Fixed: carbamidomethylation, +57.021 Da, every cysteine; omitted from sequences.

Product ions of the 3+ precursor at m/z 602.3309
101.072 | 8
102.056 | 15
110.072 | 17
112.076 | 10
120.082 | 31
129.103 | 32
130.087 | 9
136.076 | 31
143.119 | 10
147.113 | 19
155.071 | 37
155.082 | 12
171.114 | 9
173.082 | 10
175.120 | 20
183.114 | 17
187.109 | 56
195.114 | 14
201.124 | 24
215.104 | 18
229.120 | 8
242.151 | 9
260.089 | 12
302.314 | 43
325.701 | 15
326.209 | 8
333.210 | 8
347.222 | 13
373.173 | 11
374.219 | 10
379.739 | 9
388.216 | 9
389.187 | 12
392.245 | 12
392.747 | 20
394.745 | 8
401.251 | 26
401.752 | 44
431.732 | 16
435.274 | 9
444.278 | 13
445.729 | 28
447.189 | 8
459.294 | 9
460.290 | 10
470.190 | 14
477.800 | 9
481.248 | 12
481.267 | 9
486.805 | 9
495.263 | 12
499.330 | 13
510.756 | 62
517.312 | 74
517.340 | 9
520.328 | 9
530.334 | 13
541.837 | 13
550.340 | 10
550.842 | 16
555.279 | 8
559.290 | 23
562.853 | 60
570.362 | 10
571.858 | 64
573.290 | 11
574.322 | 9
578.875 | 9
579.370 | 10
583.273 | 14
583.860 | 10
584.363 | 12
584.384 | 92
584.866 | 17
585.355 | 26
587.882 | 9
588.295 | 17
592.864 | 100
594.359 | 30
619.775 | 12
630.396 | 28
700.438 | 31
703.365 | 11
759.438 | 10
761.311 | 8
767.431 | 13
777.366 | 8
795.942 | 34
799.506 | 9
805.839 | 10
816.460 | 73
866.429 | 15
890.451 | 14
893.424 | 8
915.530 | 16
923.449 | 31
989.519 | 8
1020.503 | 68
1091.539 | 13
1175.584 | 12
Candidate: DVGPHRDLVGELGTAIR [99%]
PTMs: none
Theoretical neutral mass: 1803.9591 Da
Explained intensity: 25%
Bond coverage: 10 of 16
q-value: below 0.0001
Protein: Tissue alpha-L-fucosidase (FUCA1, Q2KIM0)
Observed mass: 1803.971 Da
Stretches of unproven order: D1-V2, P4-D7, T14-I16
Annotated peaks: 102.056: immonium E; 110.072: immonium H; 175.120: y1; 187.109: a2; 215.104: b2; 389.187: b7++; 445.729: b8++; 460.290: y4; 495.263: b9++; 517.312: y5; 588.295: b11++; 630.396: y6; 759.438: y7; 767.431: y14++; 777.366: b7; 795.942: y15++; 816.460: y8; 890.451: b8; 915.530: y9; 989.519: b9; 1175.584: b11

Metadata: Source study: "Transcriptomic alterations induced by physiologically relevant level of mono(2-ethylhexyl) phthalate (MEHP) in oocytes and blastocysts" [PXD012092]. Species: Bos taurus. The sample: material: in vitro matured oocytes (pool of 200). The proteins were cleaved with trypsin. Instrument of acquisition: Q Exactive.